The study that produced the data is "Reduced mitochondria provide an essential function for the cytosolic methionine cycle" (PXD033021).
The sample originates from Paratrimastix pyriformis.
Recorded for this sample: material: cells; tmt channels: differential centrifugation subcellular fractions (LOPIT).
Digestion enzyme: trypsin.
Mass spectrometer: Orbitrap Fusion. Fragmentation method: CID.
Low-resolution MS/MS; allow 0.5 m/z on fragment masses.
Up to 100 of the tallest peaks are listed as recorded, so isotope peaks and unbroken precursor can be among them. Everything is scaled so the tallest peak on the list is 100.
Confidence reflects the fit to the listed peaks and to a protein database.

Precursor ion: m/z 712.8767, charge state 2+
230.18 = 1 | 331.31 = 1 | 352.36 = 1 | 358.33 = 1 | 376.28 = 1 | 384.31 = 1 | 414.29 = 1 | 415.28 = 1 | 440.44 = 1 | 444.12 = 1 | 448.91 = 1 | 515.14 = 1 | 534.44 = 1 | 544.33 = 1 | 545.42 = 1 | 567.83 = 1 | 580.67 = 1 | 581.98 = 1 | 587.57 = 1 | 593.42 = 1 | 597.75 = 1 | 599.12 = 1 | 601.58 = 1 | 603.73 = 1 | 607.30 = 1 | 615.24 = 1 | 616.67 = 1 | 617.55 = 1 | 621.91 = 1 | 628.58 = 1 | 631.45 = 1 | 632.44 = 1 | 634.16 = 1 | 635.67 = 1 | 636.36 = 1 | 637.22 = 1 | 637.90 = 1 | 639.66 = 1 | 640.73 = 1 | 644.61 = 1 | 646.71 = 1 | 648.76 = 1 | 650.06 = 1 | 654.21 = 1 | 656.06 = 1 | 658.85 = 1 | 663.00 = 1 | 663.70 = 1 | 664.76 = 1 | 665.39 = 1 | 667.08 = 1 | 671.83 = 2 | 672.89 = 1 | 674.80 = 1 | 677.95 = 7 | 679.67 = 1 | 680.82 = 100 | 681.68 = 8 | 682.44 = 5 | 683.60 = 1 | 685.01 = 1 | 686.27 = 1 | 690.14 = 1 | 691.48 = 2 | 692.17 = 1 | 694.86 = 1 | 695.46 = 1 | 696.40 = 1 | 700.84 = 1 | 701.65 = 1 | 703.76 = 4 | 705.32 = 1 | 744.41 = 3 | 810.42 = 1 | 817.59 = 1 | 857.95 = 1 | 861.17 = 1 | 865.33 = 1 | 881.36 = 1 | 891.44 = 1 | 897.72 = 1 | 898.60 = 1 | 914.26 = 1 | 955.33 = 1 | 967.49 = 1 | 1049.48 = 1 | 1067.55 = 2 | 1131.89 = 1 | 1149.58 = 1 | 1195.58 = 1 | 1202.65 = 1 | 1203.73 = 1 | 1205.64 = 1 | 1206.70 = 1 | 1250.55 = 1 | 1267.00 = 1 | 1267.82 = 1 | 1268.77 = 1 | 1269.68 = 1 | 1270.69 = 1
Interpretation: [TMT6plex]-GAGEAEM[Oxidation]GTK[TMT6plex]
Chance of being right: 90%
Modifications: a TMT 6/10/11-plex tag on the N-terminus, oxidation on M7 and a TMT 6/10/11-plex tag on K10 | Molecular formula: C53[13C]8H103N13[15N]2O21S | Calculated mass: 1423.7383 Da | Error: +0.4 ppm | Matched intensity: 3% | Bond coverage: 1 of 9 | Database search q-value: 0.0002 | Residues the ladder does not order: G1-E6, M7-K10
Peak labels: parent-H2O²⁺ at 703.76; b6 at 744.41